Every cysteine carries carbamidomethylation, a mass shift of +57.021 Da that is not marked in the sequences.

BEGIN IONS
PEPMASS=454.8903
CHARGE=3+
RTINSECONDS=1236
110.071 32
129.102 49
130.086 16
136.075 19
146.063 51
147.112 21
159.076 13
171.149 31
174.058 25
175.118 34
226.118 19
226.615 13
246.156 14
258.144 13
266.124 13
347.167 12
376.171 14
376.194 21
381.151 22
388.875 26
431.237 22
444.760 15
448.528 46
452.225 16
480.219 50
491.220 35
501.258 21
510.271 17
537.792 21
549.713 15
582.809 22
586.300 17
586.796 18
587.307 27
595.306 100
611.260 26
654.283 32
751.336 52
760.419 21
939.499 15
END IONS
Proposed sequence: [+42.0106]-MDADKEKDLQK, probability 99%
Molecular formula: C56H95N15O22S | Species: Homo sapiens | Measured neutral mass: 1361.649 Da | Order taken from the database: A3-D4, E6-Q10
Interpreted peaks: y10++ = 595.306; a1 = 146.063; y1-H2O = 129.102; b1 = 174.058; y1 = 147.112; y9++ = 537.792; y6 = 760.419; y10-NH3++ = 586.796; y10-H2O++ = 586.300; y1-NH3 = 130.086; y7++ = 444.760; y2-NH3 = 258.144

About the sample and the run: organism=Homo sapiens. Proteins were digested with trypsin. Tandem mass spectra were obtained on Orbitrap Fusion Lumos by means of HCD fragmentation.